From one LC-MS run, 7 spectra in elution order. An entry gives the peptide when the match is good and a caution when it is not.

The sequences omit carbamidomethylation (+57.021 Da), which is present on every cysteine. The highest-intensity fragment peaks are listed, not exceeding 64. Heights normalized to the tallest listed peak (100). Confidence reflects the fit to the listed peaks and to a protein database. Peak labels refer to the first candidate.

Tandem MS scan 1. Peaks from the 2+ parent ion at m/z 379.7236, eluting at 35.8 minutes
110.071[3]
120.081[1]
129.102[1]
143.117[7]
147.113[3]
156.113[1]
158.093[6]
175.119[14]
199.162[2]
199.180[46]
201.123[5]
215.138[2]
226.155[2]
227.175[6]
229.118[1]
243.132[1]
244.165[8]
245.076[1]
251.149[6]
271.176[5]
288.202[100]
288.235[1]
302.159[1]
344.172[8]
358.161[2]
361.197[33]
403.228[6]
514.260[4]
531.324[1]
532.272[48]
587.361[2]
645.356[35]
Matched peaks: y(1)-H2O at 129.102, y(1) at 147.113, a(2) at 199.180, b(2) at 227.175, y(6)-H2O at 514.260, y(6) at 532.272, y(7) at 645.356
Candidate: LIPGSSGK (uncertain) / LLAADAGK (outside chance)
The fragments do not clearly separate these candidates.

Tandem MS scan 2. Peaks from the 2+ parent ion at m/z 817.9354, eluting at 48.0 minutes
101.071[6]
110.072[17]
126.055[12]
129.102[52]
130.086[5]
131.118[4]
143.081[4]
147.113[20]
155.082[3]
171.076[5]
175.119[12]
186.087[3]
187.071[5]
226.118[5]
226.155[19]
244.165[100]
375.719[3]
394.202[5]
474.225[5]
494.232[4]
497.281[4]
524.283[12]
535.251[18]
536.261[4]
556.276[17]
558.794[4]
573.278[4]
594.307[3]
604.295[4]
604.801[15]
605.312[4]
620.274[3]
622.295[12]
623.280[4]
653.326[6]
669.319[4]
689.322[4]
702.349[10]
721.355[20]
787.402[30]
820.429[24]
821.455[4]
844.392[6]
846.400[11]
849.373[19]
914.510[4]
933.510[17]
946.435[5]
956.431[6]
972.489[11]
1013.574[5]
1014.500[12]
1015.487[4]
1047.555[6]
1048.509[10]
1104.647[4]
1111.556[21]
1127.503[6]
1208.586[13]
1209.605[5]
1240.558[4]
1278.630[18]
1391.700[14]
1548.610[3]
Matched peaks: immonium Q at 101.071, immonium H at 110.072, y(1)-H2O at 129.102, y(1)-NH3 at 130.086, y(1) at 147.113, y(2)-H2O at 226.155, y(2) at 244.165, b(4) at 494.232, b(9)^2 at 524.283, b(10)^2 at 604.295, b(5) at 622.295, y(6) at 702.349, b(6) at 721.355, b(7) at 820.429, y(8) at 914.510, b(8) at 933.510, y(9) at 1013.574, b(9) at 1047.555, b(11) at 1278.630, b(12) at 1391.700
Candidate: IQDHQVVINCAIPK (secure)

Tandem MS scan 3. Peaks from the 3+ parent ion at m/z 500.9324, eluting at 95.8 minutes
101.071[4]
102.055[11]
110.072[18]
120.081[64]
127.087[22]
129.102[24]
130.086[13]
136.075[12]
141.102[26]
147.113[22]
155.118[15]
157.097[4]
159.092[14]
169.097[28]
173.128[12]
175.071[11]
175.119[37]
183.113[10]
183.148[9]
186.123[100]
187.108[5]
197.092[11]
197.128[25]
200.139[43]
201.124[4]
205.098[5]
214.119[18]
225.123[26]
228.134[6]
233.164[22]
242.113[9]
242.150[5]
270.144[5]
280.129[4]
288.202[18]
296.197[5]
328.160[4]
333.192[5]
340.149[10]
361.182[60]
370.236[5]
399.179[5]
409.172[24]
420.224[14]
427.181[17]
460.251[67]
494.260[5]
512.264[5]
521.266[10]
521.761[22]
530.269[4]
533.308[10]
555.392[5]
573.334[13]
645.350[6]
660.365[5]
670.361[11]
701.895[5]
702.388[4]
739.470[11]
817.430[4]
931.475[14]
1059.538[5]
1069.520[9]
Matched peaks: no ion series assigned
Candidate: unknown

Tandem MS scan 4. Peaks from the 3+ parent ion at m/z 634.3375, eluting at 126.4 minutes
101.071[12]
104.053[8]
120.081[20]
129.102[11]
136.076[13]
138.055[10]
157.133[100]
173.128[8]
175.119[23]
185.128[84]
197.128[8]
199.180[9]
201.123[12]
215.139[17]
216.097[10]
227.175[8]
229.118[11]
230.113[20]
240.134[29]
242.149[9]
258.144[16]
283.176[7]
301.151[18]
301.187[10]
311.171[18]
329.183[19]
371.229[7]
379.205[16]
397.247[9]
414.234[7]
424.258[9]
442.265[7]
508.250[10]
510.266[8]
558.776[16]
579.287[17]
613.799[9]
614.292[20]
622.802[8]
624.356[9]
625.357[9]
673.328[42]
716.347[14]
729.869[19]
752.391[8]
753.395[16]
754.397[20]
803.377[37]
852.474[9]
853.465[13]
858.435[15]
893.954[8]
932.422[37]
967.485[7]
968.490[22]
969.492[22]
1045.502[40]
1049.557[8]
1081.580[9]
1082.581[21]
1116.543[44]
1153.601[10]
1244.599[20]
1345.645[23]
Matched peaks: no ion series assigned
Candidate: unassigned

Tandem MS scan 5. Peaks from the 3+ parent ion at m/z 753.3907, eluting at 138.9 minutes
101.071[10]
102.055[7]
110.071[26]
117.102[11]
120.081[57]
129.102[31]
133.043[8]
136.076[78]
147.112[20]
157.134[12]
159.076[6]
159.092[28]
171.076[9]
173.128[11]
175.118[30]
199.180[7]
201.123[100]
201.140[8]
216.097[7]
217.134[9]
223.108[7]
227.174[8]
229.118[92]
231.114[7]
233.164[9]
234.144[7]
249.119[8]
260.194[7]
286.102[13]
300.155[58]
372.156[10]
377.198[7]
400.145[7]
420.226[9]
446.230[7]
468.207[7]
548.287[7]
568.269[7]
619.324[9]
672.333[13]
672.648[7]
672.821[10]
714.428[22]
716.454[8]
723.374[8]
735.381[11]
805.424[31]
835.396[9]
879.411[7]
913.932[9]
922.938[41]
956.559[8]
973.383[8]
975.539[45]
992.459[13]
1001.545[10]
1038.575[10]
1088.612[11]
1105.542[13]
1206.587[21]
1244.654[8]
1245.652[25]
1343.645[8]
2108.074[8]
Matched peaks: no ion series assigned
Candidate: none found

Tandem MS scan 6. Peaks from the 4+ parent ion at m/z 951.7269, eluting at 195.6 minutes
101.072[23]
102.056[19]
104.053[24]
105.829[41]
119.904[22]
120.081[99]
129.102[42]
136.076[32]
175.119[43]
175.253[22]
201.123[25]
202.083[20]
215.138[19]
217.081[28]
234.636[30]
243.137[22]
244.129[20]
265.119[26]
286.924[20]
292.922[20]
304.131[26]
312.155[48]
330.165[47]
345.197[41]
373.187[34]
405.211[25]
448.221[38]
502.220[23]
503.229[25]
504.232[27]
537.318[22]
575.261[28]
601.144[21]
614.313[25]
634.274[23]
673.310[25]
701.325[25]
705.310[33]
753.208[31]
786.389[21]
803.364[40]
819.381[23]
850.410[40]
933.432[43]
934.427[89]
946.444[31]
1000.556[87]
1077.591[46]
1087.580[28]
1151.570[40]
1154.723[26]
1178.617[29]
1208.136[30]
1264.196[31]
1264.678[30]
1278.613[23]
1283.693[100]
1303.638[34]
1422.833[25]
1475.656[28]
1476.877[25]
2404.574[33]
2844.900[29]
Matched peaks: no ion series assigned
Candidate: unassigned

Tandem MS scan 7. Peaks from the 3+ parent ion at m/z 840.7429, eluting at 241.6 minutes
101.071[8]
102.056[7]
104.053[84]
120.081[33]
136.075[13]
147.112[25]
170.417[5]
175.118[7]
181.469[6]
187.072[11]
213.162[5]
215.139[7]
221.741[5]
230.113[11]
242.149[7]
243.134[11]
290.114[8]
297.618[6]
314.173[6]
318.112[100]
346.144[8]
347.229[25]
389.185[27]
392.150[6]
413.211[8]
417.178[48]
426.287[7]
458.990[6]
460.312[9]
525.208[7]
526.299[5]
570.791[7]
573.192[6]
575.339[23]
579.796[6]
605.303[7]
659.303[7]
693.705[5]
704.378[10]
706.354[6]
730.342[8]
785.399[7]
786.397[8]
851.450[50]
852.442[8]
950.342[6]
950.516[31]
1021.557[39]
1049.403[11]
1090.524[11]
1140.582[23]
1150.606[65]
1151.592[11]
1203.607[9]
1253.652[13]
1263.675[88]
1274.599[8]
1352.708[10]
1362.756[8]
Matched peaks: no ion series assigned
Candidate: none found

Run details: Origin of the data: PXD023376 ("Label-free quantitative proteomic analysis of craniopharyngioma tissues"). Taxonomy: Homo sapiens. Label-free proteomic comparison of the two craniopharyngioma subtypes, adamantinomatous (ACP) and papillary (PCP), using frozen tumor tissue. Six ACP and six PCP tumors were each analysed by single-run LC-MS/MS to find subtype-associated protein changes. Proteins were subjected to digestion with trypsin. Setup: Q Exactive Plus, HCD.